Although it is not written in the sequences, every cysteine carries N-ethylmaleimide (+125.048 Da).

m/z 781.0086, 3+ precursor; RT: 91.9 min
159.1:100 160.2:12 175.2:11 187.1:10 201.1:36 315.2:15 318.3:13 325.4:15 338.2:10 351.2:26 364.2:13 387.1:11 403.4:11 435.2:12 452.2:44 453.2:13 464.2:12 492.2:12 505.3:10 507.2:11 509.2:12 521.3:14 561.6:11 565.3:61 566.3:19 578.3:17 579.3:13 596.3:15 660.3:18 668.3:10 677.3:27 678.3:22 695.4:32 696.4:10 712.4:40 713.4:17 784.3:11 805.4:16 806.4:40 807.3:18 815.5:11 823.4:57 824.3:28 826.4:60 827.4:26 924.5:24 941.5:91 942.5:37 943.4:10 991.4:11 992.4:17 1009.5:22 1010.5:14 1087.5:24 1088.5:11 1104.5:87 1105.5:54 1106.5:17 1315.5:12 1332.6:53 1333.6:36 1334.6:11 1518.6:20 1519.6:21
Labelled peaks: 159.1: W immonium; 175.2: y1; 338.2: y2; 435.2: y3-NH3; 452.2: y3; 453.2: y3 isotope; 492.2: b4-NH3; 505.3: b8(2+); 509.2: b4; 565.3: y4; 566.3: y4 isotope; 578.3: b5-H2O; 596.3: b5; 677.3: b6-H2O; 695.4: b6; 696.4: b6 isotope; 712.4: y5; 713.4: y5 isotope; 805.4: b7-H2O; 806.4: b12-H2O(2+) or b7-NH3; 815.5: b12(2+); 823.4: b7; 824.3: b7 isotope; 826.4: y6; 827.4: y6 isotope; 924.5: y7-NH3; 941.5: y7; 942.5: y7 isotope; 992.4: b8-NH3; 1009.5: b8; 1010.5: b8 isotope; 1087.5: y8-NH3; 1088.5: y8-NH3 isotope; 1104.5: y8; 1105.5: y8 isotope; 1315.5: y9-NH3; 1332.6: y9; 1333.6: y9 isotope; 1518.6: y10; 1519.6: y10 isotope
Best candidate: QNHESVQWCYDNFINYR
P(correct): 99%
Other contenders: nothing close
Mods: only the fixed ones
Calculated mass: 2340.0018 Da
Matched intensity: 78%
Bond coverage: 13 of 16
Neutral mass: 2340.004 Da
Residues whose order the peaks leave open: Q1-E4

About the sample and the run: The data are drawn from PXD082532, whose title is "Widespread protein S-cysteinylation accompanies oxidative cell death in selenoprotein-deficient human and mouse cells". The study's record names Homo sapiens and Mus musculus. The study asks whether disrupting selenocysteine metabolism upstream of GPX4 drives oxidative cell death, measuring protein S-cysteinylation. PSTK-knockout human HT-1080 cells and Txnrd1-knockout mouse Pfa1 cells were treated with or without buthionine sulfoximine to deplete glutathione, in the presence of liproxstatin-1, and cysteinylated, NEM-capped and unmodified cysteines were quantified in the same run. In situ TCA precipitation, lysis with NEM thiol blocking, acetone re-precipitation, in-gel trypsin digestion; C18 nanoLC 130-min gradient, Orbitrap Fusion Lumos with FAIMS (-40/-55/-70 V), DDA with HCD and ion-trap MS2. Experimental condition: extract: in-gel tryptic digest. The sample was digested using trypsin. The mass spectrometer used was Orbitrap Fusion Lumos, with HCD as the fragmentation method. Expect fragment mass errors of up to 0.5 m/z.